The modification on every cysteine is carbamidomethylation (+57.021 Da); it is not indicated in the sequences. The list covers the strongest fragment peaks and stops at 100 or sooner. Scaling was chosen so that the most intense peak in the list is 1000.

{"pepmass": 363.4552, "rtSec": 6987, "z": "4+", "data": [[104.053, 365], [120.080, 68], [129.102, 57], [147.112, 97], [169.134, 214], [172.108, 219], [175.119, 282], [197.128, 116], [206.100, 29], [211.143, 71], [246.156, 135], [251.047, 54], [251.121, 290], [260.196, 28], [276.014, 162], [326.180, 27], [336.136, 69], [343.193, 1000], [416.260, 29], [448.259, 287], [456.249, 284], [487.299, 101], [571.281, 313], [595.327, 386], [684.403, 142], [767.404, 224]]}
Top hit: RADLDPVVEIPAR
Estimated confidence: 0.99
Mods: none | Elemental formula: C63H107N19O20 | Error: -1.6 ppm | Bonds covered: 5 of 12 | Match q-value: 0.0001 | Protein match: UDP-3-O-acyl-N-acetylglucosamine deacetylase (lpxC, Q88N71) | Protein's organism: Pseudomonas putida | Order taken from the database: R1-D5, P6-V7, V8-I10
Fragment matches: y1+ (175.119), y2+ (246.156), y3++ (172.108), y6+ (684.403), b5+ (571.281), b7+ (767.404), y3-NH3+ (326.180)

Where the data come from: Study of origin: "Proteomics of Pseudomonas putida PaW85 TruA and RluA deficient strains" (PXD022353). Derived from Pseudomonas putida KT2440. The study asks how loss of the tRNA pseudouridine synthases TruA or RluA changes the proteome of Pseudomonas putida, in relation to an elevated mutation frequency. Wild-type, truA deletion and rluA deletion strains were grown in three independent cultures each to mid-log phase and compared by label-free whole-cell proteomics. The sample: strain: PaW85 (KT2440 isogenic); material: whole cells; genotype: wild type; medium: M9 glucose + casamino acids; time: mid-log phase. Enzyme: trypsin. Spectrometer: LTQ Orbitrap XL.